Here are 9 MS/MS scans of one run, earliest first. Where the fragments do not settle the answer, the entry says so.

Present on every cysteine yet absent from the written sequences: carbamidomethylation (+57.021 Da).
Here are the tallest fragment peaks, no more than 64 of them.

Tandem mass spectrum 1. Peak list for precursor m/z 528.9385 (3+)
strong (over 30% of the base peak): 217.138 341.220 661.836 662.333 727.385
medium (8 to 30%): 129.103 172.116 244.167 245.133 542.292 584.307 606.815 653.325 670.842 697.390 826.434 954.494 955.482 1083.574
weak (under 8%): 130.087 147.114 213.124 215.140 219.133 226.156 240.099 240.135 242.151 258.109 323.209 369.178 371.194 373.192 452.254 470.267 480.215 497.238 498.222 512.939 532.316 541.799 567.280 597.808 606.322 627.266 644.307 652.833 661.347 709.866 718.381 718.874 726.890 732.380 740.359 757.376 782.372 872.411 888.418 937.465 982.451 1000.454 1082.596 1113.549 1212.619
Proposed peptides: {"MLQEKQ(+0.98)ELNEPPK": "99%"}
Modifications: deamidation on Q6
Protein's organism: Homo sapiens
Precursor neutral mass: 1583.794 Da
Fragment annotation: y1-H2O at 129.103 | y1-NH3 at 130.087 | y1 at 147.114 | a2 at 217.138 | y2-H2O at 226.156 | int. QE-H2O at 240.099 | int. LQ at 242.151 | y2 at 244.167 | b2 at 245.133 | int. QE at 258.109 | y3-H2O at 323.209 | y3 at 341.220 | int. LQE at 371.194 | b3 at 373.192 | y4-H2O at 452.254 | y4 at 470.267 | y9^2 at 542.292 | y5-NH3 at 567.280 | y5 at 584.307 | y10-H2O^2 at 597.808 | y10^2 at 606.815 | y11-H2O^2 at 661.836 | y11-NH3^2 at 662.333 | y11^2 at 670.842 | y6 at 697.390 | y12-H2O^2 at 718.381 | y12-NH3^2 at 718.874 | y12^2 at 727.385 | y7 at 826.434 | b7 at 888.418 | y8-H2O at 937.465 | y8 at 955.482 | y9 at 1083.574 | y10 at 1212.619

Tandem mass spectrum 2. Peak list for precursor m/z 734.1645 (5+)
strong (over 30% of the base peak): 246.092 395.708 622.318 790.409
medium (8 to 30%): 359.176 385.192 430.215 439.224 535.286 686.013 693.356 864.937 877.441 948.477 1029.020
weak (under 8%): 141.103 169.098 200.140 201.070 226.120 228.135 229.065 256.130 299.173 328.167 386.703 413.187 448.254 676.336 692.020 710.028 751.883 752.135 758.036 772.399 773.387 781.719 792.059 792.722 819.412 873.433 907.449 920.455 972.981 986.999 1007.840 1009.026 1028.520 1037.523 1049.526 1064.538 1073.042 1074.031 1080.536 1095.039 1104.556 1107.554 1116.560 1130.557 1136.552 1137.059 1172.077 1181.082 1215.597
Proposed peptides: {"MNLASEPQEVLHIGSAHNRSAMPFTASPASSTTAR": "90%"}
Modifications: none
Protein's organism: Homo sapiens
Precursor neutral mass: 3665.786 Da
Fragment annotation: int. PA-CO at 141.103 | int. PA at 169.098 | int. NL-CO at 200.140 | int. PQ at 226.120 | int. NL at 228.135 | b2-NH3 at 229.065 | b2 at 246.092 | int. ASP at 256.130 | int. NLA at 299.173 | b3 at 359.176 | y8-H2O^2 at 386.703 | y8^2 at 395.708 | b4-NH3 at 413.187 | b4 at 430.215 | y9^2 at 439.224 | y4 at 448.254 | y5 at 535.286 | y6 at 622.318 | y7-NH3 at 676.336 | y7 at 693.356 | y8-H2O at 772.399 | y23^3 at 773.387 | y8 at 790.409 | b22^3 at 792.059 | b24^3 at 873.433 | y9 at 877.441 | y10 at 948.477 | y29^3 at 1007.840 | y11 at 1049.526

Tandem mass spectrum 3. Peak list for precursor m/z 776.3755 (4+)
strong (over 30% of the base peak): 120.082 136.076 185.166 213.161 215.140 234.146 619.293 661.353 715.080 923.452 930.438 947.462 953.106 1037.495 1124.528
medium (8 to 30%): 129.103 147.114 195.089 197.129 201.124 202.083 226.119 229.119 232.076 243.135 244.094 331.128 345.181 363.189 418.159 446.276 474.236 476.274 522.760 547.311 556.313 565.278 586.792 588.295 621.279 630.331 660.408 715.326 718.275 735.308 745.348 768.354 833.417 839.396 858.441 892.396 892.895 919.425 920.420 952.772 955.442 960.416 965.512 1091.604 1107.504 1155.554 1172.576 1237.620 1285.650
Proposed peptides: {"VITNQYNNPAGLYSSENISNFN(+0.98)NALESK": "95%"}
Modifications: deamidation on N22
Protein's organism: Homo sapiens
Precursor neutral mass: 3101.473 Da
Fragment annotation: immonium F at 120.082 | y1-H2O at 129.103 | immonium Y at 136.076 | y1 at 147.114 | a2 at 185.166 | int. IT-H2O at 197.129 | int. IS at 201.124 | int. SN at 202.083 | b2 at 213.161 | int. IT at 215.140 | int. PAG at 226.119 | y2 at 234.146 | int. LE at 243.135 | int. EN at 244.094 | int. SEN at 331.128 | y3-H2O at 345.181 | y3 at 363.189 | int. SSEN at 418.159 | y4 at 476.274 | y5 at 547.311 | b5 at 556.313 | y6 at 661.353 | b7 at 833.417 | y8 at 923.452 | b8-NH3 at 930.438 | b8 at 947.462 | y9 at 1037.495 | y10-NH3 at 1107.504 | y10 at 1124.528 | b11-NH3 at 1155.554 | b11 at 1172.576 | y11 at 1237.620 | b12 at 1285.650

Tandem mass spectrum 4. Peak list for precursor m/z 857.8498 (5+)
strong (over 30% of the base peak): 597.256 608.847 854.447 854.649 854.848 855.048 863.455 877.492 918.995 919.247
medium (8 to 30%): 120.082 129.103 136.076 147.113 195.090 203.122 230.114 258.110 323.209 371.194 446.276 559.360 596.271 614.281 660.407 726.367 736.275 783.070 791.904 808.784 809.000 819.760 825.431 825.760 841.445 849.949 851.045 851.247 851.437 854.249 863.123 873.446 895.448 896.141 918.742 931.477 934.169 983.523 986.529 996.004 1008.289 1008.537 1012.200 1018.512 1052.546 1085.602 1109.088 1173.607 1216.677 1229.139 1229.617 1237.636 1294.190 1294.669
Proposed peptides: {"QELNEPPKQSTSFLVLQEILESEEKGDPNKPSGFRSVK": "90%"}
Modifications: none
Protein's organism: Homo sapiens
Precursor neutral mass: 4284.213 Da
Fragment annotation: immonium F at 120.082 | y1-H2O at 129.103 | y1 at 147.113 | a2 at 230.114 | b2 at 258.110 | int. PPK at 323.209 | b3 at 371.194 | b5-H2O at 596.271 | b5-NH3 at 597.256 | y11^2 at 608.847 | b5 at 614.281 | b14-NH3^2 at 791.904 | y22^3 at 825.431 | y22^3 13C at 825.760 | b15^2 at 849.949 | p-H2O^5 at 854.249 | p-NH3^5 at 854.447 | p-NH3^5 13C at 854.649 | p-NH3^5 13C2 at 854.848 | p-NH3^5 13C3 at 855.048 | y23^3 at 863.123 | y23^3 13C at 863.455 | y8 at 877.492 | y24^3 at 896.141 | y17^2 at 931.477 | y18^2 at 996.004 | y19^2 at 1052.546 | y20^2 at 1109.088 | y21^2 at 1173.607 | y11 at 1216.677 | y22-NH3^2 at 1229.139 | y22^2 at 1237.636 | y23^2 at 1294.190

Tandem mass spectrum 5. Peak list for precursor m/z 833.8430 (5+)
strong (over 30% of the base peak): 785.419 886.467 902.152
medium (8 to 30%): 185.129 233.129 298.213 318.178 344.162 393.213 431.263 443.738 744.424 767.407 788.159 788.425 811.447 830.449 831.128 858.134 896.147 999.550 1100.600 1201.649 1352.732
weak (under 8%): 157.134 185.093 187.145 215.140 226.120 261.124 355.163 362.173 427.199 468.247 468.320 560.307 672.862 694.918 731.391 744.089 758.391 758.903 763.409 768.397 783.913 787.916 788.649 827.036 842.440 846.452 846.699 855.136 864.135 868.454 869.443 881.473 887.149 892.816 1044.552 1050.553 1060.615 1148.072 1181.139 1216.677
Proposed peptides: {"LAILGIHNEVSKIVQTYHVNMAGTNPYTTITPQEINGK": "99%"}
Modifications: none
Protein's organism: Homo sapiens
Precursor neutral mass: 4164.179 Da
Fragment annotation: a2 at 157.134 | b2 at 185.129 | int. TI-CO at 187.145 | int. TI at 215.140 | int. PQ at 226.120 | int. PY-CO at 233.129 | int. PY at 261.124 | b3 at 298.213 | y3 at 318.178 | int. PYT-H2O at 344.162 | int. PQE at 355.163 | int. PYT at 362.173 | y7^2 at 393.213 | y4 at 431.263 | y8^2 at 443.738 | int. PQEI at 468.247 | b5 at 468.320 | y5 at 560.307 | b13^2 at 694.918 | y13^2 at 731.391 | b20^3 at 744.089 | y7-H2O at 767.407 | y7-NH3 at 768.397 | y7 at 785.419 | b22^3 at 811.447 | b23^3 at 830.449 | b24^3 at 864.135 | y8-H2O at 868.454 | y8-NH3 at 869.443 | y8 at 886.467 | b25^3 at 902.152 | y9 at 999.550 | b10 at 1060.615 | y10 at 1100.600 | b21^2 at 1181.139 | y11 at 1201.649 | b25^2 at 1352.732

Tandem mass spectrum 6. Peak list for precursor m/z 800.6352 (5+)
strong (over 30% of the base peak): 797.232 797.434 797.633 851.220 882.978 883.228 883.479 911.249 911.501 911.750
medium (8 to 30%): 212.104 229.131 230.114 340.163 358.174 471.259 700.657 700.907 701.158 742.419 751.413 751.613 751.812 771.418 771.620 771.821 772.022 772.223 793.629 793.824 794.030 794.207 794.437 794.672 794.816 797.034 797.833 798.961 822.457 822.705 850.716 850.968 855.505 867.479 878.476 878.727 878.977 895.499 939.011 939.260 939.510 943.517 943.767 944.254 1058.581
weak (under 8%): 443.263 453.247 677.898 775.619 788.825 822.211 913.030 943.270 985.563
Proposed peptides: {"AGTQIENIEEDFRDGLKLM(+15.99)LLLEVISGERLAKPER": "60%"}
Precursor neutral mass: 3998.140 Da
Fragment annotation: b3-H2O at 212.104 | b3 at 230.114 | b4-H2O at 340.163 | b4 at 358.174 | a5 at 443.263 | b5-H2O at 453.247 | b5 at 471.259 | y12^2 at 677.898 | y13^2 at 742.419 | p-H2O^5 at 797.034 | p-NH3^5 at 797.232 | p-NH3^5 13C at 797.434 | p-NH3^5 13C2 at 797.633 | p-NH3^5 13C3 at 797.833 | y14^2 at 798.961 | y15^2 at 855.505 | y17^2 at 985.563

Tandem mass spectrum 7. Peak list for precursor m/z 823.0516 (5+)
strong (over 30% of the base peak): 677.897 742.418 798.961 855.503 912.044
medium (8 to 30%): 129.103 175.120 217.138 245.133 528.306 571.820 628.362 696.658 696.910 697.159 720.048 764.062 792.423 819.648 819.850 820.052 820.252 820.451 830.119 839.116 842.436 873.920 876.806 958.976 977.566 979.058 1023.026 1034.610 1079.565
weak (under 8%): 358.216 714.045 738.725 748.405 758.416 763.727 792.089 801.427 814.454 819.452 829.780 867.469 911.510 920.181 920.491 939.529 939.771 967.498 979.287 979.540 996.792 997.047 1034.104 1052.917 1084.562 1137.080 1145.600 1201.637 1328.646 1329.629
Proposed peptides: {"KAGTQIENIEEDFRDGLKLMLLLEVISGERLAKPER": "90%"}
Modifications: none
Protein's organism: Homo sapiens
Precursor neutral mass: 4110.222 Da
Fragment annotation: y1 at 175.120 | int. LM-CO at 217.138 | int. LM at 245.133 | int. LML at 358.216 | y9^2 at 528.306 | y10^2 at 571.820 | y11^2 at 628.362 | y12^2 at 677.897 | b19^3 at 720.048 | y13^2 at 742.418 | b20^3 at 763.727 | b20^3 13C at 764.062 | y14^2 at 798.961 | b21^3 at 801.427 | p-H2O^5 at 819.452 | p-NH3^5 at 819.648 | p-NH3^5 13C at 819.850 | p-NH3^5 13C2 at 820.052 | p-NH3^5 13C3 at 820.252 | b22^3 at 839.116 | b8 at 842.436 | y15^2 at 855.503 | b15^2 at 873.920 | b23^3 at 876.806 | y16^2 at 912.044 | b17^2 at 958.976 | y17^2 at 977.566 | b18^2 at 1023.026 | y18^2 at 1034.104 | y18^2 13C at 1034.610 | y27^3 at 1052.917 | b19^2 at 1079.565 | b10 at 1084.562 | b21^2 at 1201.637 | b12 at 1328.646

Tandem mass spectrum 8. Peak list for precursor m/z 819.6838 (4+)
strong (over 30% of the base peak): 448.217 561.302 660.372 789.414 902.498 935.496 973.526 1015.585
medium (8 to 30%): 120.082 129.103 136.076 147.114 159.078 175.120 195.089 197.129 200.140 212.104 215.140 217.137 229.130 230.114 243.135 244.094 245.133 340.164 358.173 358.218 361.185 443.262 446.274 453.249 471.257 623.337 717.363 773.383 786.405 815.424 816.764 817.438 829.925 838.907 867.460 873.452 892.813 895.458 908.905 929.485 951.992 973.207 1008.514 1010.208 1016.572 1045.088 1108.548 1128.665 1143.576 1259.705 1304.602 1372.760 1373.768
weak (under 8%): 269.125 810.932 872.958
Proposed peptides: {"AGTQIENIDEDFRDGLKLMLLLEVISGER with an M+1 precursor": "90%"}
Modifications: none
Protein's organism: Homo sapiens
Precursor neutral mass: 3274.706 Da (M+1 peak)
Fragment annotation: immonium F at 120.082 | int. GT at 159.078 | y1 at 175.120 | b3-H2O at 212.104 | int. IE-CO at 215.140 | int. LM-CO at 217.137 | b3 at 230.114 | int. IE at 243.135 | int. EN at 244.094 | int. LM at 245.133 | b4-H2O at 340.164 | b4 at 358.173 | int. LML at 358.218 | y3 at 361.185 | a5 at 443.262 | y4 at 448.217 | b5-H2O at 453.249 | b5 at 471.257 | y5 at 561.302 | y6 at 660.372 | y7 at 789.414 | y21^3 at 816.764 | y8 at 902.498 | y24^3 at 935.496 | b18^2 at 1008.514 | y9 at 1015.585 | y10 at 1128.665 | y11 at 1259.705

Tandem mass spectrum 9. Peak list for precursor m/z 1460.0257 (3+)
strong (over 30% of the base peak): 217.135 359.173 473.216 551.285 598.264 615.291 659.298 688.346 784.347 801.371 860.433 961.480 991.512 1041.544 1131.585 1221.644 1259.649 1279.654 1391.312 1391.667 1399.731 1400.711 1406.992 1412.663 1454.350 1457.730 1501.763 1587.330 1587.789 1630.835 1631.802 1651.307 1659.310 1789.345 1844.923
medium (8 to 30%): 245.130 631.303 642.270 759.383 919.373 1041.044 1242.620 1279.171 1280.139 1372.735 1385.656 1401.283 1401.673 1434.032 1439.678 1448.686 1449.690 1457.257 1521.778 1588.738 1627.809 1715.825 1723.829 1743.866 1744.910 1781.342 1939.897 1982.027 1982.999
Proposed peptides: {"AAPFNNWMEGAM(+15.99)EDLQDTFIVHTIEEIQGLTTAHEQFK": "90%", "AAPFNNWM(+15.99)EGAMEDLQDTFIVHTIEEIQGLTTAHEQFK": "10%"}
Same sequence; the site is what is uncertain.
Modifications: oxidation on M12
Protein's organism: Homo sapiens
Precursor neutral mass: 4377.055 Da
Fragment annotation for the leading candidate: int. PF-CO at 217.135 | int. PF at 245.130 | int. PFN at 359.173 | int. PFNN at 473.216 | y4 at 551.285 | b6-NH3 at 598.264 | b6 at 615.291 | int. PFNNW at 659.298 | y5 at 688.346 | y6 at 759.383 | b7-NH3 at 784.347 | b7 at 801.371 | y7 at 860.433 | y8 at 961.480 | y17^2 at 991.512 | y18^2 at 1041.044 | y18^2 13C at 1041.544 | y10 at 1131.585 | y21^2 at 1221.644 | y11-NH3 at 1242.620 | y11 at 1259.649 | y22^2 at 1279.171 | y12 at 1372.735 | y24^2 at 1399.731 | y36^3 at 1412.663 | p-NH3^3 at 1454.350 | y25^2 at 1457.257 | y13 at 1501.763 | y26^2 at 1521.778 | y14 at 1630.835 | y29^2 at 1659.310 | y30^2 at 1723.829 | y31^2 at 1789.345 | y16 at 1844.923 | y17 at 1982.027

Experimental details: Sample origin: Homo sapiens. Proteins were subjected to digestion with trypsin. Fragmentation method: HCD.